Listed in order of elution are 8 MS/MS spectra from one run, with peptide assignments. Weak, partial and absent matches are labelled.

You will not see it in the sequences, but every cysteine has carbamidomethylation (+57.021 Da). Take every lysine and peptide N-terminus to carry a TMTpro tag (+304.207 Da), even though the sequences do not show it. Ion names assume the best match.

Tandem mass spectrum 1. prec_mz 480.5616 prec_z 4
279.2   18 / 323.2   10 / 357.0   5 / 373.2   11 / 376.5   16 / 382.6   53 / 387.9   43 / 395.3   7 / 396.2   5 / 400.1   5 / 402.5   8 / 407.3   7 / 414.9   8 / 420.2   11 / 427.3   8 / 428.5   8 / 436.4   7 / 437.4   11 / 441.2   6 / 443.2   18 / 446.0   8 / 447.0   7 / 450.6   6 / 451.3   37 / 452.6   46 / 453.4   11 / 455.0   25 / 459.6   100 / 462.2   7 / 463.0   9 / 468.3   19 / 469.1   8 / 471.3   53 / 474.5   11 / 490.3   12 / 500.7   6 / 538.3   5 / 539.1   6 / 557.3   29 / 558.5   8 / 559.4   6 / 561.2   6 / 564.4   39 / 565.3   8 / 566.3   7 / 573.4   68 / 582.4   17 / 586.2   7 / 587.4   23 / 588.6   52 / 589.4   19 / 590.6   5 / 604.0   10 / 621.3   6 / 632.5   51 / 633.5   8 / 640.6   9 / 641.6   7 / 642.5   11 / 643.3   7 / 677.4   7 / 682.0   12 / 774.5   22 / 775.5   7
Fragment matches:
* 451.3 = y1
* 564.4 = y2
* 677.4 = y3
* 774.5 = y4
* 387.9 = y4²⁺
* 604.0 = y5²⁺
* 632.5 = y6²⁺
* 682.0 = y7²⁺
* 420.2 = b1
* 557.3 = b2
* 279.2 = b2²⁺
* 573.4 = b5²⁺
* 382.6 = b5³⁺
* 452.6 = b7³⁺
* 565.3 = y2 13C
* 775.5 = y4 13C
Candidates, best first:
* N(+0.98)HVGKPLLK (firm, 98%)

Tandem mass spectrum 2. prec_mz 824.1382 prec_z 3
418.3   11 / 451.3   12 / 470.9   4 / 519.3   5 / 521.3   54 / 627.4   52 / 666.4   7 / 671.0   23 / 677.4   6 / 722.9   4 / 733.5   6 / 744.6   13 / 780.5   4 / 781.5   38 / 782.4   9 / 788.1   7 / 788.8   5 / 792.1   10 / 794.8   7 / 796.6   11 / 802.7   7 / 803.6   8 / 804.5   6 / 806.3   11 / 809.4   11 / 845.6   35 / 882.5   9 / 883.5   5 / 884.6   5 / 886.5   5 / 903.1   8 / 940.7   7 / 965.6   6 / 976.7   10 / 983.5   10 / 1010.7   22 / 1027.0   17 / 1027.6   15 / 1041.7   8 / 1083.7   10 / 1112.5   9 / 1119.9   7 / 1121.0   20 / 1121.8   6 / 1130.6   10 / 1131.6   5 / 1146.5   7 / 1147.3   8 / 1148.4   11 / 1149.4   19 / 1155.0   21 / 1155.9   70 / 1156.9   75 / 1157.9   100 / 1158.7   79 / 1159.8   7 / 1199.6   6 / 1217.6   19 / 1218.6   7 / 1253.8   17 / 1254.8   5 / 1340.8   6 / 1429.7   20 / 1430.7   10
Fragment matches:
* 451.3 = y1
* 940.7 = y3
* 470.9 = y3²⁺
* 1041.7 = y4
* 521.3 = y4²⁺
* 1156.9 = y5
* 1253.8 = y6
* 627.4 = y6²⁺
* 1340.8 = y7
* 671.0 = y7²⁺
* 744.6 = y8²⁺
* 845.6 = y10²⁺
* 903.1 = y11²⁺
* 976.7 = y12²⁺
* 1027.0 = y13²⁺
* 418.3 = b1
* 519.3 = b2
* 666.4 = b3
* 781.5 = b4
* 882.5 = b5
* 983.5 = b6
* 1130.6 = b7
* 1217.6 = b8
* 1429.7 = b10
* 1010.7 = b13²⁺
* 965.6 = b6-H2O
* 1199.6 = b8-H2O
* 782.4 = b4 13C
* 1131.6 = b7 13C
* 1218.6 = b8 13C
* 1254.8 = y6 13C
* 1430.7 = b10 13C
Candidates, best first:
* LTFDTTFSPN(+0.98)TGKK (firm, 99%)

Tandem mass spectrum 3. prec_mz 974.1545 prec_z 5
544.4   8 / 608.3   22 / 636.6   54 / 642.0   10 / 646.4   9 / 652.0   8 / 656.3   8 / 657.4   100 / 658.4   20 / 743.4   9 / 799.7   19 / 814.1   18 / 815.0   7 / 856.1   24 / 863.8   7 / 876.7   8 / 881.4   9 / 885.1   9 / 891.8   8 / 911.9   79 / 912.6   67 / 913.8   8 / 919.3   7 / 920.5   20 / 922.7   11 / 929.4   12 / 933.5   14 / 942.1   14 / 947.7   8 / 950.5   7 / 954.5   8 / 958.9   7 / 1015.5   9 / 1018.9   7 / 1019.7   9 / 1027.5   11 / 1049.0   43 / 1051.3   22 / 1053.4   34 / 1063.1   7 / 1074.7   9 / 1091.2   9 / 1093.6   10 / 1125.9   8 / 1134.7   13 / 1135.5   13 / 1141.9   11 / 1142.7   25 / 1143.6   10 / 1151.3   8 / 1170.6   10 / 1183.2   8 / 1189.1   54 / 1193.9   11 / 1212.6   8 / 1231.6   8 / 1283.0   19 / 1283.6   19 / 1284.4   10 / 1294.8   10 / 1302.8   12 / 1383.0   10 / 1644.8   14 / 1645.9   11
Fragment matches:
* 636.6 = y6²⁺
* 799.7 = y9²⁺
* 863.8 = y10²⁺
* 911.9 = y11²⁺
* 1091.2 = y15²⁺
* 1134.7 = y16²⁺
* 922.7 = y21³⁺
* 1074.7 = y25³⁺
* 1189.1 = y29³⁺
* 1212.6 = y30³⁺
* 544.4 = b3
* 657.4 = b4
* 1231.6 = b10
* 1302.8 = b11
* 652.0 = b11²⁺
* 1644.8 = b15
* 1151.3 = b21²⁺
* 1027.5 = b8-H2O or y23³⁺
* 1051.3 = y24³⁺ or b19²⁺
* 658.4 = b4 13C
* 1645.9 = b15 13C
Candidates, best first:
* APALPPPPSVAPSTGAAQWTVPTVSGSLTPQPTQPPPKPK picked at isotope +1 (good, 90%)

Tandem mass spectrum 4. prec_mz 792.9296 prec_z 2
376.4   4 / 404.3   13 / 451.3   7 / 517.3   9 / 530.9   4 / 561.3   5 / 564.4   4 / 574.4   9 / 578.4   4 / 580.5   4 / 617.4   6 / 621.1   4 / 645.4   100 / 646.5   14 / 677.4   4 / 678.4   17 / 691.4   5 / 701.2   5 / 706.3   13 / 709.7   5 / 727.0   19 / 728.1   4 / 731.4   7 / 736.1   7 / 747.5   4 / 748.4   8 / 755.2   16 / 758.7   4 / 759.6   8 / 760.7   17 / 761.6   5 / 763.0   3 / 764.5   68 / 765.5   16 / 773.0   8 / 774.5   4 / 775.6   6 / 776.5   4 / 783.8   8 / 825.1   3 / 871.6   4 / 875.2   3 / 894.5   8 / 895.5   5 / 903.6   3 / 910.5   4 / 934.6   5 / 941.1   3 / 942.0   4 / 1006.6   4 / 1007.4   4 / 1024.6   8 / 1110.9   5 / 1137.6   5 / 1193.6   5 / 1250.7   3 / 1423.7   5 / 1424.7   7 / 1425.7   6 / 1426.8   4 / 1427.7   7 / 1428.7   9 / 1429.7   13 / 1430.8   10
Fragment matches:
* 561.3 = y4
* 894.5 = y7
* 1193.6 = y9
* 578.4 = b2
* 691.4 = b3
* 748.4 = b4
* 1024.6 = b6
* 1137.6 = b7
* 1250.7 = b8
* 1006.6 = b6-H2O
Candidates, best first:
* SWLGFEILCR (good, 90%)

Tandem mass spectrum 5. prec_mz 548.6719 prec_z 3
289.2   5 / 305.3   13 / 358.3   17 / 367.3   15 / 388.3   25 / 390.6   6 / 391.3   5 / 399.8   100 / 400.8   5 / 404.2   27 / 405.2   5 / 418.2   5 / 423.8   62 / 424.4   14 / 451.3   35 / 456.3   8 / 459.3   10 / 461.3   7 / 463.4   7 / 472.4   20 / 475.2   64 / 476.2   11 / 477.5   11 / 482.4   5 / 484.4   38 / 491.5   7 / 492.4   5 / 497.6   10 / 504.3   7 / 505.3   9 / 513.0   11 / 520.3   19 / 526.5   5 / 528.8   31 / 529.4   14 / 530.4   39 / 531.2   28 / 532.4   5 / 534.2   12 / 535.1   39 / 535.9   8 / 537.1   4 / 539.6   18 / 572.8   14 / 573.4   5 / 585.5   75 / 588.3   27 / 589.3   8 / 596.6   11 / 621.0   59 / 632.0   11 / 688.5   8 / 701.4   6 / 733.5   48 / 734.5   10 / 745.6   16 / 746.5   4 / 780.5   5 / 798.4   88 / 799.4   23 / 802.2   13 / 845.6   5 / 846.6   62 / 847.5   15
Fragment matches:
* 404.2 = y3
* 475.2 = y4
* 588.3 = y5
* 701.4 = y6
* 798.4 = y7
* 399.8 = y7²⁺
* 456.3 = y8²⁺
* 513.0 = y9²⁺
* 733.5 = b4
* 846.6 = b5
* 472.4 = b6²⁺
* 528.8 = b7²⁺
* 585.5 = b8²⁺
* 621.0 = b9²⁺
* 463.4 = b6-H2O²⁺
* 405.2 = y3 13C
* 476.2 = y4 13C
* 589.3 = y5 13C
* 734.5 = b4 13C
* 799.4 = y7 13C
* 847.5 = b5 13C
Candidates, best first:
* TLTLLPLLANN(+0.98)R (tentative, 55%)
* TLTLLPLLAN(+0.98)NR (tentative, 45%)
These differ only in where the modification sits.

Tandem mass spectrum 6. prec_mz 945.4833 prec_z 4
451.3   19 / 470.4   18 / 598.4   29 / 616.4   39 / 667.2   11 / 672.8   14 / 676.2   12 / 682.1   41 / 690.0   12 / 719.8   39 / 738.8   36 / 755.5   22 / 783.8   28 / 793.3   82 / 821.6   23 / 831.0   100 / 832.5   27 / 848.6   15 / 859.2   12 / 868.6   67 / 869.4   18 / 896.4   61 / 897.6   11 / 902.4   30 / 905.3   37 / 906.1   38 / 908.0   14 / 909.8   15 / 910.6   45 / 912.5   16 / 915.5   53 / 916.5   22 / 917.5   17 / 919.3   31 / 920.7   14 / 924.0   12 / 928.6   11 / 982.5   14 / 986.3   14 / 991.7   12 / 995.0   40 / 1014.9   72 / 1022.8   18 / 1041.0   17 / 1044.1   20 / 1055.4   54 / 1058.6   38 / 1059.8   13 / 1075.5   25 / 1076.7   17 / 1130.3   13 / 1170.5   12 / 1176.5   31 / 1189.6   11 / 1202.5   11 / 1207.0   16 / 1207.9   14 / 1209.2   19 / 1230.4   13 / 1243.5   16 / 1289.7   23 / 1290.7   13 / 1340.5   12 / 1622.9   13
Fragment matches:
* 616.4 = y6
* 915.5 = y9
* 1075.5 = y10
* 1176.5 = y11
* 1289.7 = y12
* 783.8 = y14²⁺
* 1622.9 = y15
* 868.6 = y16²⁺
* 470.4 = b3²⁺
* 690.0 = b6²⁺
* 755.5 = b7²⁺
* 848.6 = b8²⁺
* 905.3 = b9²⁺
* 1022.8 = b11²⁺
* 738.8 = b13³⁺
* 1189.6 = b14²⁺
* 793.3 = b14³⁺
* 831.0 = b15³⁺
* 902.4 = b17³⁺
* 1055.4 = b21³⁺
* 1202.5 = b26³⁺
* 598.4 = y6-H2O
* 916.5 = y9 13C
* 1076.7 = y10 13C
* 1290.7 = y12 13C
Candidates, best first:
* SKDYEFMWNPHLGYILTCPSN(+0.98)LGTGLR (good, 95%)

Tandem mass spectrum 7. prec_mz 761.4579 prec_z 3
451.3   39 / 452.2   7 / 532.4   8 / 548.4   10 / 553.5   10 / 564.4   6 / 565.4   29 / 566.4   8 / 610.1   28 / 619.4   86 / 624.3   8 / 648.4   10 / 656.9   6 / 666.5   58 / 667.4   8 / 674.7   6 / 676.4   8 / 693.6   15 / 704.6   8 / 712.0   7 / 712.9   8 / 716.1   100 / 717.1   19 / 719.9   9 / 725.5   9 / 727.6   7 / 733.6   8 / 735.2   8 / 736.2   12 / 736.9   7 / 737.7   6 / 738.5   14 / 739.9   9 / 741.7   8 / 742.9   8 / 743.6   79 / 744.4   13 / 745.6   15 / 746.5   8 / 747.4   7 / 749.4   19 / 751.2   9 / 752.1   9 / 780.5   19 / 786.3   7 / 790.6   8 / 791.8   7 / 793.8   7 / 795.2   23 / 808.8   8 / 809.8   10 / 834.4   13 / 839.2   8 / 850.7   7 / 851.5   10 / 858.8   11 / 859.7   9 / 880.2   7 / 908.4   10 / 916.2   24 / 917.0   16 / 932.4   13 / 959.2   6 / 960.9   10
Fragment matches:
* 451.3 = y1
* 565.4 = y2
* 780.5 = y4
* 851.5 = y5
* 532.4 = y7²⁺
* 745.6 = y11²⁺
* 553.5 = b8²⁺
* 610.1 = b9²⁺
* 666.5 = b10²⁺
* 716.1 = b11²⁺
* 795.2 = b13²⁺
* 916.2 = b15²⁺
* 676.4 = y3-NH3
* 834.4 = y5-NH3
* 548.4 = a3 or y2-NH3
* 452.2 = y1 13C
* 566.4 = y2 13C
Candidates, best first:
* VTASESLLLLVASQNK picked at isotope +1 (firm, 99%)

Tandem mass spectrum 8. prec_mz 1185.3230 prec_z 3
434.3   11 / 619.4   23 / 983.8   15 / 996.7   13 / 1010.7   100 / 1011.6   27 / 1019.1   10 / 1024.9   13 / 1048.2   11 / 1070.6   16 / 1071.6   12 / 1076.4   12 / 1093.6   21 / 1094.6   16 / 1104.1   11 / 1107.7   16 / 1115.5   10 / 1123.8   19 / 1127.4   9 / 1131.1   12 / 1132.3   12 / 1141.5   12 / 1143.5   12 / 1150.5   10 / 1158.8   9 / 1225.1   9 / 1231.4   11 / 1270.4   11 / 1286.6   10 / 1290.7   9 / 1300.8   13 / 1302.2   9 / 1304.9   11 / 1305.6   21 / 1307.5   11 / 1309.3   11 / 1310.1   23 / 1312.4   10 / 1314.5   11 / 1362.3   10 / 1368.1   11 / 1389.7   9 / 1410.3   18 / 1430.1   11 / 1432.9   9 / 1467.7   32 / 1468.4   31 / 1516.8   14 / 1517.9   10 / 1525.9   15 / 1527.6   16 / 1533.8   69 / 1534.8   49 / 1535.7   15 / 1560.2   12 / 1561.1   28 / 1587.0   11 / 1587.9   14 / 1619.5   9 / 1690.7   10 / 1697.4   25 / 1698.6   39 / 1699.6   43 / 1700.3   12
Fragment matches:
* 996.7 = y8
* 1093.6 = y9
* 1307.5 = y11
* 1533.8 = y13
* 983.8 = y14²⁺
* 1019.1 = y15²⁺
* 1132.3 = y17²⁺
* 1368.1 = y22²⁺
* 1432.9 = y23²⁺
* 1560.2 = y26²⁺
* 434.3 = b1
* 1290.7 = b10
* 1516.8 = b12
* 1587.9 = b13
* 1010.7 = b14²⁺
* 1123.8 = b16²⁺
* 1270.4 = b19-H2O²⁺
* 1094.6 = y9 13C
* 1517.9 = b12 13C
* 1534.8 = y13 13C
Candidates, best first:
* EPTGESSGLQLLAKPELTPLGIFYNNR picked at isotope +1 (good, 90%)

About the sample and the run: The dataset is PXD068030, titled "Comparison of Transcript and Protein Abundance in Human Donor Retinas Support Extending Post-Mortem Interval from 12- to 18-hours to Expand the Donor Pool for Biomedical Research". Species sampled: Homo sapiens. The sample: material: retina (macular punch inferior to fovea); mixed in multiplex: post-mortem interval 12 h and 18 h, 7 donors; fraction: high pH fraction 33% acetonitrile. Peptides were generated by digestion with trypsin. Acquisition: CID on Orbitrap Eclipse. The fragment scans are low resolution (about ±0.5 m/z).